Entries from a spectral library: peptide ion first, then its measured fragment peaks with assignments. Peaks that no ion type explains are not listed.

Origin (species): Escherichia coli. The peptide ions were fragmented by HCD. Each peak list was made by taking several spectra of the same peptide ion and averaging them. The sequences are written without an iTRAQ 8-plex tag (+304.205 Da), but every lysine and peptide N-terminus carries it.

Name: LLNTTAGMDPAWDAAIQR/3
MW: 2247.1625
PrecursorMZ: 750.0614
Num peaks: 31
101.072 21 Imm-Q
104.054 50 Imm-M
141.104 59 internal PA-CO
159.093 89 Imm-W
169.098 31 internal PA
175.120 58 y1+
185.094 18 internal DP-CO
213.089 19 internal DP
284.126 14 internal DPA
286.154 15 y2-NH3+
303.180 15 y2+
305.212 38 tag ion
416.265 17 y3+
418.297 100 b1+
470.207 17 internal DPAW
487.303 21 y4+
514.272 14 y9++
531.382 47 b2+
558.341 77 y5+
645.426 37 b3+
673.368 58 y6+
728.461 13 b4-H2O+
746.472 17 b4+
829.511 14 b5-H2O+
847.523 13 b5+
859.450 57 y7+
930.489 29 y8+
975.585 37 b7+
1027.541 99 y9+
1142.564 15 y10+
1221.654 27 b9+
Reliability: confident, 99%

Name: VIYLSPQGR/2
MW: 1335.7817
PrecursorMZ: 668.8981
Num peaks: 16
101.072 18 Imm-Q
136.077 24 Imm-Y
158.094 21 y1-NH3+
175.121 81 y1+
283.143 11 internal PQG
305.212 45 tag ion
376.288 19 a1+
404.282 100 b1+
440.230 32 y4-NH3+
457.256 22 y4+
517.368 28 b2+
544.290 24 y5+
657.375 22 y6+
680.432 13 b3+
820.438 43 y7+
933.525 86 y8+
Reliability: confident, 99%

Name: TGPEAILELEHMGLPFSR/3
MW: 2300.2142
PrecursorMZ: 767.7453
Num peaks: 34
102.056 13 Imm-E
110.072 100 Imm-H
155.083 5 internal GP
175.120 20 y1+
215.141 8 internal LE-CO
227.104 8 internal PE
243.136 14 internal LE
245.129 8 y2-NH3+
249.100 5 internal EH-H2O
267.111 8 internal EH
269.108 9 internal HM
298.142 10 internal PEA
305.212 9 tag ion
406.260 12 b1+
463.283 14 b2+
472.746 13 y8++
489.250 11 y4-NH3+
506.277 30 y4+
619.364 5 y5+
676.384 45 y6+
689.379 21 b4+
732.424 5 a5+
760.418 45 b5+
807.425 36 y7+
873.503 34 b6+
944.485 28 y8+
986.589 10 b7+
1073.529 17 y9+
1115.632 17 b8+
1186.613 11 y10+
1228.718 5 b9+
1315.656 10 y11+
1357.762 11 b10+
1428.745 9 y12+
Reliability: confident, 99%

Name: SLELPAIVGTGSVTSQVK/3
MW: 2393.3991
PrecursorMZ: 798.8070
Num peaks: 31
101.072 14 Imm-Q
141.103 21 internal PA-CO
157.099 11 internal VG
159.078 10 internal GT
169.099 28 internal PA
198.089 7 internal SQ-H2O
201.125 7 internal VT
216.100 8 internal SQ
282.184 14 internal LPA
305.212 21 tag ion
374.235 16 y4-H2O++
392.245 13 b1+
451.319 90 y1+
505.330 11 b2+
550.389 38 y2+
634.375 62 b3+
661.423 8 y3-NH3+
678.451 11 y3+
719.464 8 a4+
747.459 100 b4+
765.482 27 y4+
844.514 7 b5+
866.530 44 y5+
915.551 89 b6+
965.599 7 y6+
1000.642 8 a7+
1028.636 55 b7+
1052.628 6 y7+
1109.655 9 y8+
1127.702 20 b8+
1267.722 9 y10+
Reliability: confident, 99%

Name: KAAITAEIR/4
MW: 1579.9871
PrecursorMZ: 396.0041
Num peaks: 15
102.056 9 Imm-E
158.093 15 y1-NH3+
175.120 37 y1+
271.177 12 y2-NH3+
272.177 2 y2-NH3+ 13C
288.204 41 y2+
302.135 7 internal TAE
305.210 22 tag ion
369.259 100 b1++
404.777 77 b2++
417.247 16 y3+
440.296 48 b3++
488.284 23 y4+
589.333 39 y5+
702.413 3 y6+
Reliability: confident, 99%